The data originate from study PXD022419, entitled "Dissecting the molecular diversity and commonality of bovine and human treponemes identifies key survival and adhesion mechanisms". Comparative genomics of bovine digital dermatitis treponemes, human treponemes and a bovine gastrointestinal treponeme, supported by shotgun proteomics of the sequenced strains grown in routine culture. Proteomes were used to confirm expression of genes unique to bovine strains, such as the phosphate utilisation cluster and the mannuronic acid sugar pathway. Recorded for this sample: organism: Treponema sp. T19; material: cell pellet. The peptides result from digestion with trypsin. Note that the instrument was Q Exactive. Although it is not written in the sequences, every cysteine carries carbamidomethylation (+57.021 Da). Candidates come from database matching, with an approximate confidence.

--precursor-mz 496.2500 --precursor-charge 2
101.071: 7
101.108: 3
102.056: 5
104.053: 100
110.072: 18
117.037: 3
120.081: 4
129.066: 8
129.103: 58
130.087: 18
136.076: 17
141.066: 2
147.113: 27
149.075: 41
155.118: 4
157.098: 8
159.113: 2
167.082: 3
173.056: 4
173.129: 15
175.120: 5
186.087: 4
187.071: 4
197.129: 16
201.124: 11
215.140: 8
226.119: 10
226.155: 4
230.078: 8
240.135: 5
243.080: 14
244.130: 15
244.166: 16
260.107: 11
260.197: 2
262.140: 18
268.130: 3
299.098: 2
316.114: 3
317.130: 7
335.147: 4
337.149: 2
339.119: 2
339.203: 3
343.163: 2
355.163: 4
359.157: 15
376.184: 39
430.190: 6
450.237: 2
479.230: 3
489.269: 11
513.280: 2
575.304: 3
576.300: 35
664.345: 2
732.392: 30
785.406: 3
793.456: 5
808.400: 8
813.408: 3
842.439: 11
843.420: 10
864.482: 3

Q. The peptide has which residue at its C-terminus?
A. K (lysine).

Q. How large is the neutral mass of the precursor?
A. By the relation M = (m/z − 1.00728) × 2, M is 990.485 Da.

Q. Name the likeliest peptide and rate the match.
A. MQGVSINDK
Conf.: 99%

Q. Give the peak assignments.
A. 101.07: immonium Q | 101.11: immonium K | 104.05: immonium M | 129.10: y1-H2O | 130.09: y1-NH3 | 147.11: y1 | 157.10: internal GV | 173.13: internal SI-CO | 186.09: internal QG | 201.12: internal SI | 230.08: internal ND | 243.08: b2-NH3 | 244.13: y2-H2O | 260.11: b2 | 262.14: y2 | 317.13: b3 | 343.16: internal IND | 359.16: y3-NH3 | 376.18: y3 | 489.27: y4 | 576.30: y5 | 732.39: y7 | 842.44: y8-H2O | 843.42: y8-NH3

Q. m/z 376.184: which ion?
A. The peak at m/z 376.184 is the ion y3, which here means the last 3 residues (NDK), charge 1+.

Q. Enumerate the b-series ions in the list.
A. b2 and b3.

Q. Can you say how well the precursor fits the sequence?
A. The error is +5.1 ppm relative to the theoretical m/z of 496.2475.

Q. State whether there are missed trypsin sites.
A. None present.